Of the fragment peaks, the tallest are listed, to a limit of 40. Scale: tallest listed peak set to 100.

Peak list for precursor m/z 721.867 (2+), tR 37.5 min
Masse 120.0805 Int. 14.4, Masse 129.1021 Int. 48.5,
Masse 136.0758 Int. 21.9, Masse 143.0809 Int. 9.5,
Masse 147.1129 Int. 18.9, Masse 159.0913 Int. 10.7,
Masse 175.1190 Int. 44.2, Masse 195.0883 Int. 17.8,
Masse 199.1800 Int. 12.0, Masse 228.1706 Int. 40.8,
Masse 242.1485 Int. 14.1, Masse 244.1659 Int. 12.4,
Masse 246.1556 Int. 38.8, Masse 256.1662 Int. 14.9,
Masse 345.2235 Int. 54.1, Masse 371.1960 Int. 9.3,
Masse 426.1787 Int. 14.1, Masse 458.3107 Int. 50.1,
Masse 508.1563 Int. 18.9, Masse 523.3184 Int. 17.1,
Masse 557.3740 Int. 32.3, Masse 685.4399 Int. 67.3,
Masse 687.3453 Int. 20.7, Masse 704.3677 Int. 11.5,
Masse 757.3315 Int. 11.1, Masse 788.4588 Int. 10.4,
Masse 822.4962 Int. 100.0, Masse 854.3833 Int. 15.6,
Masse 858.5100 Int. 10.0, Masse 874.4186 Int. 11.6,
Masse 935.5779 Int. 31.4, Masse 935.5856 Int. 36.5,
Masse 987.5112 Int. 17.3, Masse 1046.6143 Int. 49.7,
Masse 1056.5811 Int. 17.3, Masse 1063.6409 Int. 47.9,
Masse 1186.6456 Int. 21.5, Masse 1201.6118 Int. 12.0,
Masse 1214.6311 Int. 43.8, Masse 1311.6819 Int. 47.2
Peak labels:
175.12  y1+
246.16  y2+
345.22  y3+
458.31  y4+
557.37  y5+
685.44  y6+
822.50  y7+
935.58  y8+
1063.64  y9+
1214.63  y10+
1311.68  y11+
508.16  b4+
1046.61  y9-NH3+
242.15  QL internal
ID: MPC[Trioxidation]QLHQVIVAR
Reliability: probable
Modified residues: trioxidation on C3
Molecular formula: C60H103N19O18S2
Monoisotopic mass: 1441.7170 Da
Matched intensity: 58%
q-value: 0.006
Organism: Homo sapiens
Precursor neutral mass: 1441.719 Da

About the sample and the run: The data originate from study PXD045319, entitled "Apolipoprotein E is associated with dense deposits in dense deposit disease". The sample is from Homo sapiens. Sample details: material: laser-microdissected glomeruli (FFPE kidney biopsy). Proteolytic enzyme: trypsin.